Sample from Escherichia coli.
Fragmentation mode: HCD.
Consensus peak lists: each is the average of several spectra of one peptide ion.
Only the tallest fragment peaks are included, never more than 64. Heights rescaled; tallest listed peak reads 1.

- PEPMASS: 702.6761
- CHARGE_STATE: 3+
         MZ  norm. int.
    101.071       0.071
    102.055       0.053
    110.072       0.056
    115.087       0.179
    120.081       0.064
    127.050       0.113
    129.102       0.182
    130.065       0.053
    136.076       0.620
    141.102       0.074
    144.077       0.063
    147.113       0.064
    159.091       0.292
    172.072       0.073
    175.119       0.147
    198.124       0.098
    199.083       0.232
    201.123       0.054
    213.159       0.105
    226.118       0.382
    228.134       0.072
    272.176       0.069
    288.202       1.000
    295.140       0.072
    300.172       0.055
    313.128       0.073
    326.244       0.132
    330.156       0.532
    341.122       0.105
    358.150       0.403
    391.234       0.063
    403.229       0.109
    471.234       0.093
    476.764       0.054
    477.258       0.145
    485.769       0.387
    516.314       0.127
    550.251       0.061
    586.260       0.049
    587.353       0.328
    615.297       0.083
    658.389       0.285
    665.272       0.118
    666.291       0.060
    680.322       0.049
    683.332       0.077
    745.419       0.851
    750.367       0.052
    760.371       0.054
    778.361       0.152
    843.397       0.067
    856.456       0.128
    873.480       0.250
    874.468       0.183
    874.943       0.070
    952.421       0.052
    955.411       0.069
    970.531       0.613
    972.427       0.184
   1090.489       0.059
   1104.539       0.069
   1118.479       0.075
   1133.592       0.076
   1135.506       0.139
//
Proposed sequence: NW(cm)IDKEEYPQSAAIDLR (very strong)
Mods: carboxymethylation on W2
Elemental formula: C93H140N24O32
Monoisotopic mass: 2105.0065 Da
Ions assigned:
* 101.071 = Q immonium
* 102.055 = E immonium
* 136.076 = Y immonium
* 159.091 = W immonium
* 175.119 = y1
* 198.124 = PQ-CO internal
* 226.118 = PQ internal
* 288.202 = y2
* 341.122 = b2-H2O
* 403.229 = y3
* 476.764 = y9-H2O^2+
* 477.258 = y9-NH3^2+
* 485.769 = y9^2+
* 516.314 = y4
* 550.251 = KEEY internal
* 587.353 = y5
* 658.389 = y6
* 745.419 = y7
* 843.397 = b14-H2O^2+
* 856.456 = y8-NH3
* 873.480 = y8
* 955.411 = b7-H2O
* 970.531 = y9
* 1118.479 = b8-H2O
* 1133.592 = y10